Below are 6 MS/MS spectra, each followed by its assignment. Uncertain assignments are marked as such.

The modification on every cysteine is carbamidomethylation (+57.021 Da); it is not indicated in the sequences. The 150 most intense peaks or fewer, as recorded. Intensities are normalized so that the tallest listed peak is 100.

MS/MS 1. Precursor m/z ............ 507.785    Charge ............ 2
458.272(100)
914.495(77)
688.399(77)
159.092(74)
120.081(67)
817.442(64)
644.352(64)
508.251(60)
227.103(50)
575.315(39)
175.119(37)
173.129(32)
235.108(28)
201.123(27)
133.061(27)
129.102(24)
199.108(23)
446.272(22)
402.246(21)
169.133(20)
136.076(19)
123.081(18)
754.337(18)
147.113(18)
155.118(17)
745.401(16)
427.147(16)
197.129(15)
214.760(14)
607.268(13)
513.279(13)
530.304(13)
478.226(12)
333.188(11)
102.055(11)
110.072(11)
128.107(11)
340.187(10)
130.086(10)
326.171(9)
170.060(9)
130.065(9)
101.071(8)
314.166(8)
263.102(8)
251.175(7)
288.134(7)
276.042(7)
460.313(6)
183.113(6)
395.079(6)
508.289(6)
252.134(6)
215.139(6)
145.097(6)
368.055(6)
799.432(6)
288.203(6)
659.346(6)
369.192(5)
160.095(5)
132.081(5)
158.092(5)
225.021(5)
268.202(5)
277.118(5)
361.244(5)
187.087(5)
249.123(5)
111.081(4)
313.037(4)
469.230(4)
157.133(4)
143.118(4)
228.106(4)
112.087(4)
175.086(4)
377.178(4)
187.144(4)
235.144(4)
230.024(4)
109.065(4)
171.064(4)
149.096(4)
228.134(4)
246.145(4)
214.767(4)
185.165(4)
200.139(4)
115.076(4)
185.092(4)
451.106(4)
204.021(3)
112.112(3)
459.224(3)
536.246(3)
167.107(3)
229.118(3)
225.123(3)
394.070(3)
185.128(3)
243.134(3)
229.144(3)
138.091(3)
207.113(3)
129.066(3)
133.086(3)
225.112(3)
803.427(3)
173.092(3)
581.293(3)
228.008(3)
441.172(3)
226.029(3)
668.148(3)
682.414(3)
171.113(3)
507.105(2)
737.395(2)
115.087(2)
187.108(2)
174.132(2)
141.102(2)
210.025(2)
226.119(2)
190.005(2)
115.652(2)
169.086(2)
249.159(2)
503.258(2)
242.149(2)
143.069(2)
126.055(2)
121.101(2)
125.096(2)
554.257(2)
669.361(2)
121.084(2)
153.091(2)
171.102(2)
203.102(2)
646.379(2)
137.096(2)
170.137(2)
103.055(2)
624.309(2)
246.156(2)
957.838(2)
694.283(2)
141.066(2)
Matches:
1) VPELEIASR via the M+1 peak | very high, 99%
Modified residues: none
Share of listed intensity explained: 26%
Bonds covered: 7 of 8
Interpreted peaks: immonium E 102.055 | immonium R-NH3 112.087 | y1-NH3 158.092 | a2 169.133 | a2 13C 170.137 | y1 175.119 | b2 197.129 | b3 326.171 | y3 333.188 | internal PEL 340.187 | y4 446.272 | internal PELE 469.230 | y5 575.315 | y6 688.399 | y7-H2O 799.432 | y7 817.442 | y8 914.495

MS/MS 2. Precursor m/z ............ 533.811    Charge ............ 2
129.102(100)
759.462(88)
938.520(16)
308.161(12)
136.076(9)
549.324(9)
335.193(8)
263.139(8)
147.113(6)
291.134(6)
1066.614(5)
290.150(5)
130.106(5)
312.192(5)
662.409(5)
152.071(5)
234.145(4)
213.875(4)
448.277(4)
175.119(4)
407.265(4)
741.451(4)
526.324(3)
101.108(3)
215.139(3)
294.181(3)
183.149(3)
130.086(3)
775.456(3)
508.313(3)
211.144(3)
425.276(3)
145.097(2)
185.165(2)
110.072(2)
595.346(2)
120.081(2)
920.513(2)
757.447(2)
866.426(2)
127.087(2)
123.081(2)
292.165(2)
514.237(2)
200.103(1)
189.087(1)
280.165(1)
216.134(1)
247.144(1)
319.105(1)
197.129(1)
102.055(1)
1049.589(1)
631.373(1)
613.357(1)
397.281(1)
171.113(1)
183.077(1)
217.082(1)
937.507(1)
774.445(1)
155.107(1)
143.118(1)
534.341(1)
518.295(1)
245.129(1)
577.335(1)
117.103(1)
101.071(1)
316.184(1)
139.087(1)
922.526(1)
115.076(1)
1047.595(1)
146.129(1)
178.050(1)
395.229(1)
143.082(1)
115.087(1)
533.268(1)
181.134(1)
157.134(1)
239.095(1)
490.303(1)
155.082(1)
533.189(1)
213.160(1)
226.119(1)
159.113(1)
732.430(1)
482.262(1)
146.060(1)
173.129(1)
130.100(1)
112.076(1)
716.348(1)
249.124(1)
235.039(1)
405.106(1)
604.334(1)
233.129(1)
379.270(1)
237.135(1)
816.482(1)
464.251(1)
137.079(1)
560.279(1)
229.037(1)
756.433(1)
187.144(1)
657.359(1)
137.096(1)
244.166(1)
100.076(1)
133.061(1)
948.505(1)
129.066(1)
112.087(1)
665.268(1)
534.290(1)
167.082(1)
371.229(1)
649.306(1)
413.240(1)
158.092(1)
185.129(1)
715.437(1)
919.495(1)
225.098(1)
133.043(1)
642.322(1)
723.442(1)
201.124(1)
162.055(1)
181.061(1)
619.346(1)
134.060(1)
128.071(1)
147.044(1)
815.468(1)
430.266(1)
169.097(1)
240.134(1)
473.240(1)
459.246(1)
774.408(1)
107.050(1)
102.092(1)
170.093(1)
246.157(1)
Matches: none found

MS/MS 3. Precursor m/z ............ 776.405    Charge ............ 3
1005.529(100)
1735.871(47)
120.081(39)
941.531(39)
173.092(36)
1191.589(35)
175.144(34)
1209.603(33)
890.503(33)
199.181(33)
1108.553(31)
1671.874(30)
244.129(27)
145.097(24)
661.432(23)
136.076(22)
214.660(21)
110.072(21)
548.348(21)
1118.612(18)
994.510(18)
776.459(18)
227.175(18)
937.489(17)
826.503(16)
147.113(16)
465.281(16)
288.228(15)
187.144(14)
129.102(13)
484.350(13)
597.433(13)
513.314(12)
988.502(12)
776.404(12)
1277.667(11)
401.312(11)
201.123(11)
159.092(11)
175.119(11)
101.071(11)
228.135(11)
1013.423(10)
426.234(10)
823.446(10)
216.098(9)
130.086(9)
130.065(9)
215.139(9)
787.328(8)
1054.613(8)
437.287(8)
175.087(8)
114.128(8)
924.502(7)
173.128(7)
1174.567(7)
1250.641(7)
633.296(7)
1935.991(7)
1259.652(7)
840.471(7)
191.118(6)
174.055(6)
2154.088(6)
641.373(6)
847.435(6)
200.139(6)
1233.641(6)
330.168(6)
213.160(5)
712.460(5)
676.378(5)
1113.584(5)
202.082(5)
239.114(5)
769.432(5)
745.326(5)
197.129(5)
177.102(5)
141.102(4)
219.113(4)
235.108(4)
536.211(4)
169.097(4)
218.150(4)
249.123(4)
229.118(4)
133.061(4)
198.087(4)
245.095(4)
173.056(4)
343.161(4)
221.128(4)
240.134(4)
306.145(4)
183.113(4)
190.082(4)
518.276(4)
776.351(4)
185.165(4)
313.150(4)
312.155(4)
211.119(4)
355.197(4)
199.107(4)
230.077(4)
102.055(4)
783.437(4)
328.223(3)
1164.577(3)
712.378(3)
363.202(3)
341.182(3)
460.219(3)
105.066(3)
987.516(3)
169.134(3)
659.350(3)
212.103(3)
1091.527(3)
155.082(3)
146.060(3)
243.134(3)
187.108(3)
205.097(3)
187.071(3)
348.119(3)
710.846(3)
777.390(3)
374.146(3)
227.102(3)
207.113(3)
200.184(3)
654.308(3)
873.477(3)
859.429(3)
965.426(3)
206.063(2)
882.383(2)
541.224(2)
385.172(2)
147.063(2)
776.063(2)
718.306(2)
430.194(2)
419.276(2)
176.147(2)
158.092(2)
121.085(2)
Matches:
1) TAAFSIPM(+15.99)IQHCLAQQPLQR via the M+1 peak | high, 85%
Modified residues: oxidation on M8
Share of listed intensity explained: 23%
Bonds covered: 11 of 19
Interpreted peaks: immonium Q 101.071 | immonium H 110.072 | immonium F 120.081 | immonium F 13C 121.085 | a2 145.097 | b2-H2O 155.082 | y1-NH3 158.092 | b2 173.092 | y1 175.119 | b3 244.129 | internal AFS 306.145 | b5-H2O 460.219 | y4 513.314 | y5 641.373 | y6 769.432 | prec+++ 776.063 | prec+++ 13C 776.404 | y7-NH3 823.446 | y7 840.471 | y9 1113.584 | y10 1250.641 | y14-CH4SO 1671.874 | y14 1735.871 | y16 1935.991 | y18 2154.088

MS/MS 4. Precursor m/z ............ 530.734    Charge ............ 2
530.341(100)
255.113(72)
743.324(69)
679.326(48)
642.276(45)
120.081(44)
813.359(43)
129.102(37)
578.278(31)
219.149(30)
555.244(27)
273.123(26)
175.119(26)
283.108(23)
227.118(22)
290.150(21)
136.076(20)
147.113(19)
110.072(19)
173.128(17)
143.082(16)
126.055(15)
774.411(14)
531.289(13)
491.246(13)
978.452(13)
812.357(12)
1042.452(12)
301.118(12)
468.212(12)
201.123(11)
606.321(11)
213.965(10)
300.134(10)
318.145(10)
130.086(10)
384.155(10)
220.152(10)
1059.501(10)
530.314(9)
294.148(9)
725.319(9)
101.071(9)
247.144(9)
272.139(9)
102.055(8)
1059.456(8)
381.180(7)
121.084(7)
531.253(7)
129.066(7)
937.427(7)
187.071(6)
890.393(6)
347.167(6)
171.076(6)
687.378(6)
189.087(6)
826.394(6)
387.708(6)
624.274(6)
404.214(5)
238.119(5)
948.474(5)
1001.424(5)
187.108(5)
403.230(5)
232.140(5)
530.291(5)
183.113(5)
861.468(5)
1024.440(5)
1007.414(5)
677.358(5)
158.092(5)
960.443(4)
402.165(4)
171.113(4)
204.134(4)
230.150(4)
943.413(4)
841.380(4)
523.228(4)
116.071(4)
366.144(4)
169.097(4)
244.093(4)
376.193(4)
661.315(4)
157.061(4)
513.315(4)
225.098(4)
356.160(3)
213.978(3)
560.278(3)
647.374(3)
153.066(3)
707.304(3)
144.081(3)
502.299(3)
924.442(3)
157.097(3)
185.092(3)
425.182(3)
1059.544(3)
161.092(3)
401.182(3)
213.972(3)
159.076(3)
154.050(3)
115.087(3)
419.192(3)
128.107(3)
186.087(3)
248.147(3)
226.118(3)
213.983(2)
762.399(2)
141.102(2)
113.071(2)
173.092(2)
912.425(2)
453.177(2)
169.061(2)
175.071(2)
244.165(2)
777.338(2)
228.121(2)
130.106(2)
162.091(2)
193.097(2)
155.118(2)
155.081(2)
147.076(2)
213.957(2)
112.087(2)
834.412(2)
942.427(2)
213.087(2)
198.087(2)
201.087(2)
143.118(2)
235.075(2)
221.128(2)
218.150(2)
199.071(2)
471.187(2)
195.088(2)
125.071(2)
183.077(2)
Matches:
1) (+42.01)-QFTSSSSM(+15.99)K | moderate, 80%
Interpreted peaks: immonium Q 101.071 | immonium F 120.081 | immonium F 13C 121.084 | y1-H2O 129.102 | y1-NH3 130.086 | y1-H2O 13C 130.106 | a1 143.082 | y1 147.113 | b1 171.076 | y2-CH4SO 230.150 | a2 290.150 | y2 294.148 | b2-H2O 300.134 | b2-NH3 301.118 | b2 318.145 | y3 381.180 | b3-H2O 401.182 | b3-NH3 402.165 | y4-CH4SO 404.214 | b3 419.192 | y4 468.212 | y5-CH4SO 491.246 | y5 555.244 | y6-CH4SO 578.278 | y6 642.276 | y7-CH4SO 679.326 | y7-H2O 725.319 | y7 743.324 | y8-CH4SO 826.394 | y8 890.393

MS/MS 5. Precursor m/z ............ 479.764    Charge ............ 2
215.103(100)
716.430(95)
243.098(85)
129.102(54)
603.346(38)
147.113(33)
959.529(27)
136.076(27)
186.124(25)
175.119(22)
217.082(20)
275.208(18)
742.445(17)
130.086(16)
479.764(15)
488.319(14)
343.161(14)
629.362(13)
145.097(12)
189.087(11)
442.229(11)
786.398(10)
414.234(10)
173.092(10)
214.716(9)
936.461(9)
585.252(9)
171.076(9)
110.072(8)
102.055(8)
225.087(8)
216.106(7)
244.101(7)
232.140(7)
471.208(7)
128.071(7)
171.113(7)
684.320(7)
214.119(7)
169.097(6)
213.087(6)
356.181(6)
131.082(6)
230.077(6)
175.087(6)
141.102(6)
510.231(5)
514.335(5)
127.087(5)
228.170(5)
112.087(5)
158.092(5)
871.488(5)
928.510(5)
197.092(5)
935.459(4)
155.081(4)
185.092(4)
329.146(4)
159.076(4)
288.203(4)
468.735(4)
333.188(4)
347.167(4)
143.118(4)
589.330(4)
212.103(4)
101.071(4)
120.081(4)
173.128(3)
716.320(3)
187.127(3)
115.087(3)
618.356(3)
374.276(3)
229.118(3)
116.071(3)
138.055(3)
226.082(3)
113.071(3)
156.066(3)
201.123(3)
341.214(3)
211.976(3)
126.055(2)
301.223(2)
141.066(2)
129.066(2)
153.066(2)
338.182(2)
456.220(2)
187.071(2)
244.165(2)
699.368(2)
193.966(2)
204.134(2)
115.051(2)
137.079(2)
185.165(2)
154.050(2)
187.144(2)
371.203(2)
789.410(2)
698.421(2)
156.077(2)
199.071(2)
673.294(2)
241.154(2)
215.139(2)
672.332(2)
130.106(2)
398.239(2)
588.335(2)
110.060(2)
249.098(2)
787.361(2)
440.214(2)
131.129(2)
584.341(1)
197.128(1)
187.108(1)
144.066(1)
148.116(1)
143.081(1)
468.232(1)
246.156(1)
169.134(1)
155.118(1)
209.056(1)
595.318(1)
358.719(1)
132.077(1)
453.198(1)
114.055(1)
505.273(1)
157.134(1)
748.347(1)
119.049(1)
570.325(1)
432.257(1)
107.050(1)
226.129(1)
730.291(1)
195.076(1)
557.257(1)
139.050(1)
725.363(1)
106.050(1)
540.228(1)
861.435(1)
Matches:
1) (+42.01)-AEIDNVKK | high, 85%
Modified residues: acetylation on the N-terminus
Share of listed intensity explained: 57%
Bonds covered: 7 of 7
Interpreted peaks: immonium E 102.055 | b1 114.055 | y1-H2O 129.102 | y1-NH3 130.086 | y1-H2O 13C 130.106 | y1 147.113 | y1 13C 148.116 | internal NV-CO 186.124 | internal NV-CO 13C 187.127 | internal ID-CO 201.123 | internal NV 214.119 | a2 215.103 | a2 13C 216.106 | b2-H2O 225.087 | internal VK 228.170 | internal ID 229.118 | internal DN 230.077 | b2 243.098 | b2 13C 244.101 | y2 275.208 | internal DNV 329.146 | internal IDN 343.161 | b3 356.181 | y6++ 358.719 | y3 374.276 | y7-H2O++ 414.234 | internal IDNV 442.229 | b4-H2O 453.198 | b4 471.208 | prec++ 479.764 | y4 488.319 | a5 557.257 | b5 585.252 | y5 603.346 | b6 684.320 | y6-H2O 698.421 | y6 716.430

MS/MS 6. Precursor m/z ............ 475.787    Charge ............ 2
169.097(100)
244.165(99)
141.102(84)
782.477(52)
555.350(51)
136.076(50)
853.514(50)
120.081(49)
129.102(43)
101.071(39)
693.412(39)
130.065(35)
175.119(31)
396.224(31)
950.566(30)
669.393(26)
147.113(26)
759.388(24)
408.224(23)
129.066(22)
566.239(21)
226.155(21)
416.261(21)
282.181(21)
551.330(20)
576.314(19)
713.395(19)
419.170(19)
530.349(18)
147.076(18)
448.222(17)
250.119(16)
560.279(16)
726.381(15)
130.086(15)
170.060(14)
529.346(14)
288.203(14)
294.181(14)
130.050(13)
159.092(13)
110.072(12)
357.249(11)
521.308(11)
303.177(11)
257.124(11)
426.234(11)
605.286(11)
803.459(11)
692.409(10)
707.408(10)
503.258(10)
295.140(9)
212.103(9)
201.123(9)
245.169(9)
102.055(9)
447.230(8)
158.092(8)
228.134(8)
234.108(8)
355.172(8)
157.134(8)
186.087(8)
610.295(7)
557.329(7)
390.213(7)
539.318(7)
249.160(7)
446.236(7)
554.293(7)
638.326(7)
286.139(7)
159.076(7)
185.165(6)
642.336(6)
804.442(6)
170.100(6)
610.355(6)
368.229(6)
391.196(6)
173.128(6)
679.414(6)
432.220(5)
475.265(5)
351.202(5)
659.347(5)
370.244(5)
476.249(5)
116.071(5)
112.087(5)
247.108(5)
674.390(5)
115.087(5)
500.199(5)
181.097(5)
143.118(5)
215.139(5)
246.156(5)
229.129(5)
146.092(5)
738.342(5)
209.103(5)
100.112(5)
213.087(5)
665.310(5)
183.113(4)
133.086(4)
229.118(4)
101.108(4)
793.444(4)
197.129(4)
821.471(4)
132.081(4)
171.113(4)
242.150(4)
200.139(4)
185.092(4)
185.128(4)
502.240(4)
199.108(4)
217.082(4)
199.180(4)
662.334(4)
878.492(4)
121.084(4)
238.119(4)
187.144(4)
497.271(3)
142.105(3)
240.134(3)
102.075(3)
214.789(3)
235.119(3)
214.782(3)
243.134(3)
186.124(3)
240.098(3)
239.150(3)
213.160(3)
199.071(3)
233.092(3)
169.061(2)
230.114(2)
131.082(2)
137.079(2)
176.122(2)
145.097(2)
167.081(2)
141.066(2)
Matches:
1) PALNPTLPK | very high, 99%
Modified residues: none
Share of listed intensity explained: 39%
Bonds covered: 7 of 8
Interpreted peaks: immonium K 101.108 | y1-H2O 129.102 | y1-NH3 130.086 | a2 141.102 | a2 13C 142.105 | y1 147.113 | b2 169.097 | b2 13C 170.100 | y2-H2O 226.155 | y2 244.165 | y2 13C 245.169 | b3 282.181 | y3 357.249 | a4 368.229 | b4 396.224 | internal LNPT 426.234 | y5 555.350 | b6-H2O 576.314 | y6 669.393 | a7 679.414 | b7 707.408 | y7 782.477 | y8 853.514 | prec 950.566

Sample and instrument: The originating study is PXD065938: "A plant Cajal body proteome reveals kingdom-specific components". The specimen is from Nicotiana benthamiana. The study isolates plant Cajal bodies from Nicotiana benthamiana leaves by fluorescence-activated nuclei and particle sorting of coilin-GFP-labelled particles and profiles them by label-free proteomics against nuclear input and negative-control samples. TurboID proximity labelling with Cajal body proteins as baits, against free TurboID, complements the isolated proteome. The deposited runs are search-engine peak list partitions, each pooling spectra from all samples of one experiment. The protein sample was treated with trypsin for digestion. Charge deconvolution was applied to those fragments whose charge was readable.